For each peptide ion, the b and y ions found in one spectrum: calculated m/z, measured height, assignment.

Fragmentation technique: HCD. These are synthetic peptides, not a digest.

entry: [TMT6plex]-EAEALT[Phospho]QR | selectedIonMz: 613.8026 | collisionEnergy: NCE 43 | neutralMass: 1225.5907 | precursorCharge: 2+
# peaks
* 175.12,999 <y1>
* 303.18,370 <y2>
* 359.21,490 <b1>
* 430.25,290 <b2>
* 559.29,919 <b3>
* 630.33,939 <b4>
* 743.41,260 <b5>

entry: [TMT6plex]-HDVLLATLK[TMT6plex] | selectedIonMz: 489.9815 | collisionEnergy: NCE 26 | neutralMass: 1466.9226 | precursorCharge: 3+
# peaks
* 241.63,40 <b2(2+)>
* 245.18,40 <y2(2+)>
* 291.17,310 <b3(2+)>
* 295.71,80 <y3(2+)>
* 331.23,10 <y4(2+)>
* 347.71,719 <b4(2+)>
* 367.23,20 <b1>
* 376.28,869 <y1>
* 404.25,549 <b5(2+)>
* 439.77,240 <b6(2+)>
* 482.26,120 <b2>
* 489.36,749 <y2>
* 490.29,300 <b7(2+)>
* 581.32,539 <b3>
* 590.41,699 <y3>
* 661.44,569 <y4>
* 694.41,999 <b4>
* 774.53,130 <y5>
* 807.49,250 <b5>
* 878.53,130 <b6>
* 979.58,30 <b7>

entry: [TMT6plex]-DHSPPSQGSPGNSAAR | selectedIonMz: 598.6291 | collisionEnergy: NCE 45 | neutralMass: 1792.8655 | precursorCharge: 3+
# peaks
* 175.12,380 <y1>
* 241.63,400 <b2(2+)>
* 246.16,60 <y2>
* 285.15,250 <b3(2+)>
* 317.19,70 <y3>
* 333.67,230 <b4(2+)>
* 336.67,80 <y7(2+)>
* 345.20,999 <b1>
* 404.23,110 <y4>
* 425.72,10 <b6(2+)>
* 482.26,709 <b2>
* 516.25,20 <y11(2+)>
* 518.27,100 <y5>
* 569.29,849 <b3>
* 575.29,340 <y6>
* 613.30,30 <y13(2+)>
* 666.34,30 <b4>
* 672.34,619 <y7>
* 759.37,110 <y8>
* 816.40,350 <y9>
* 850.43,30 <b6>
* 944.45,90 <y10>
* 1031.49,170 <y11>
* 1128.54,170 <y12>

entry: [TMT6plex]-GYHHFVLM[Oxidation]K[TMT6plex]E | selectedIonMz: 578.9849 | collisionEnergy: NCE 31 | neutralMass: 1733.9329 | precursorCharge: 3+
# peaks
* 287.19,10 <b1>
* 294.16,20 <b3(2+)>
* 362.69,999 <b4(2+)>
* 383.22,50 <y4(2+)>
* 432.76,10 <y5(2+)>
* 436.22,869 <b5(2+)>
* 450.26,80 <b2>
* 485.76,559 <b6(2+)>
* 505.32,170 <y2>
* 542.30,170 <b7(2+)>
* 574.82,130 <y7(2+)>
* 587.31,759 <b3>
* 615.82,60 <b8(2+)>
* 652.35,190 <y3>
* 724.37,140 <b4>
* 765.44,330 <y4>
* 864.51,280 <y5>
* 871.44,20 <b5>
* 970.51,10 <b6>
* 1011.57,140 <y6>

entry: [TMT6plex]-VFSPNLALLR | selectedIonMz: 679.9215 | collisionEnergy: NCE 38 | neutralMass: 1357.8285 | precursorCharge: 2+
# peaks
* 175.12,999 <y1>
* 288.20,100 <y2>
* 329.24,919 <b1>
* 398.76,10 <y7(2+)>
* 401.29,50 <y3>
* 472.32,50 <y4>
* 476.31,250 <b2>
* 563.34,260 <b3>
* 585.41,30 <y5>
* 699.45,10 <y6>
* 774.43,290 <b5>
* 796.50,150 <y7>
* 883.54,130 <y8>
* 887.52,80 <b6>
* 958.56,170 <b7>
* 1030.60,320 <y9>
* 1071.64,70 <b8>

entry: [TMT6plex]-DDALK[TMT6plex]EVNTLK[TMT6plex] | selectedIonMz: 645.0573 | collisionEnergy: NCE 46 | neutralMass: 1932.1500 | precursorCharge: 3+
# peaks
* 345.20,330 <b1>
* 376.28,599 <y1>
* 460.22,999 <b2>
* 489.36,190 <y2>
* 501.31,110 <b5(2+)>
* 531.26,480 <b3>
* 565.83,240 <b6(2+)>
* 590.41,120 <y3>
* 615.36,80 <b7(2+)>
* 644.35,410 <b4>
* 672.38,130 <b8(2+)>
* 704.45,180 <y4>
* 737.47,30 <y9(2+)>
* 803.52,100 <y5>
* 932.56,70 <y6>
* 1001.60,30 <b5>
* 1130.65,50 <b6>

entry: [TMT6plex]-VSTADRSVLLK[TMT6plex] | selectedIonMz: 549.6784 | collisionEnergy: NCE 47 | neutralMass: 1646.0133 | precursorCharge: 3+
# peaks
* 329.24,460 <b1>
* 376.28,999 <y1>
* 416.27,270 <b2>
* 430.25,150 <b6(2+)>
* 472.83,220 <y6(2+)>
* 473.76,50 <b7(2+)>
* 489.36,679 <y2>
* 517.32,280 <b3>
* 523.30,70 <b8(2+)>
* 579.84,50 <b9(2+)>
* 588.36,290 <b4>
* 602.44,450 <y3>
* 659.90,40 <y10(2+)>
* 701.51,110 <y4>
* 703.38,400 <b5>
* 788.54,200 <y5>
* 859.48,30 <b6>

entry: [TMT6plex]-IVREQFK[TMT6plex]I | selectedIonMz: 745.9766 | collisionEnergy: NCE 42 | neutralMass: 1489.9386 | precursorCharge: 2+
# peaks
* 343.25,999 <b1>
* 442.32,430 <b2>
* 489.36,320 <y2>
* 525.32,80 <y6(2+)>
* 574.85,90 <y7(2+)>
* 598.42,270 <b3>
* 636.43,250 <y3>
* 680.43,160 <b7(2+)>
* 727.47,240 <b4>
* 764.49,170 <y4>
* 855.52,120 <b5>
* 893.53,210 <y5>
* 1002.59,160 <b6>
* 1148.70,110 <y7>